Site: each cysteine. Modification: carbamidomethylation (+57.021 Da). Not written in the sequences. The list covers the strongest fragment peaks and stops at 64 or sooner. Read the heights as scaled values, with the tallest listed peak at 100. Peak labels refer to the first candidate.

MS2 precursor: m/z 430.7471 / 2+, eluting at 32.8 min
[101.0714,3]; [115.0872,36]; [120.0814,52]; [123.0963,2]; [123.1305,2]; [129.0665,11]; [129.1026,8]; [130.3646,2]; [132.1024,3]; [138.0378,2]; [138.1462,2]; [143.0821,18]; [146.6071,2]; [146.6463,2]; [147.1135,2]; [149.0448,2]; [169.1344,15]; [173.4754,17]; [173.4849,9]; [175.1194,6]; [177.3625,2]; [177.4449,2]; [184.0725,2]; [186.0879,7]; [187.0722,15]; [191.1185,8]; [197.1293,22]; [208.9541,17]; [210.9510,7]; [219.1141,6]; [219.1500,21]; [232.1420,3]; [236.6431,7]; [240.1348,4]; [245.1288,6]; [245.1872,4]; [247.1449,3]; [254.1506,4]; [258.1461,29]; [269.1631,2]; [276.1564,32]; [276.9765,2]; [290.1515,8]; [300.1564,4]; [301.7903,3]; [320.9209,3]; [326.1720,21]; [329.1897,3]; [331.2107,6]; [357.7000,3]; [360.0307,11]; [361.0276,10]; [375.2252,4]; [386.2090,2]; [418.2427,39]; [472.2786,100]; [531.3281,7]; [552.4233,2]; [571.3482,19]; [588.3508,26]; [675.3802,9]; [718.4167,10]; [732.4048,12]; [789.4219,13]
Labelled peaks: 147.11 is y1+ +K, 276.16 is y2+ +E, 375.23 is y3+ +V, 472.28 is y4+ +P, 236.64 is y4++, 571.35 is y5+ +V, 718.42 is y6+ +F, 143.08 is b2+ +AA, 290.15 is b3+ +F, 129.10 is y1-H2O+, 258.15 is y2-H2O+, 115.09 is a2+, 169.13 is VP-CO internal, 191.12 is AF-CO internal, 197.13 is VP internal, 219.11 is AF internal, 219.15 is FV-CO internal, 247.14 is FV internal, 326.17 is PVE internal, 120.08 is F immonium
Potential peptides:
1) AAFVPVEK	99%
Formula: C41H65N9O11
Error: -0.8 ppm
Backbone bonds with an ion: 6 of 7
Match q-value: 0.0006
Measured neutral mass: 859.480 Da
Stretches of unproven order: none
Likely interfering peptide: AGGSGLSVGR, 2+, precursor 430.73. Ions: 129.07 is b2+, 175.12 is y1+, 186.09 is b3+, 232.14 is y2+, 331.21 is y3+, 418.24 is y4+, 531.33 is y5+, 588.35 is y6+, 675.38 is y7+, 732.40 is y8+, 789.42 is y9+

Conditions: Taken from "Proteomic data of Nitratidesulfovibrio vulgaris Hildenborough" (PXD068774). The sample derives from Nitratidesulfovibrio vulgaris str. Hildenborough. The peptides come from proteins digested with trypsin. Peptides were fragmented with HCD and the spectra were recorded on Orbitrap Fusion.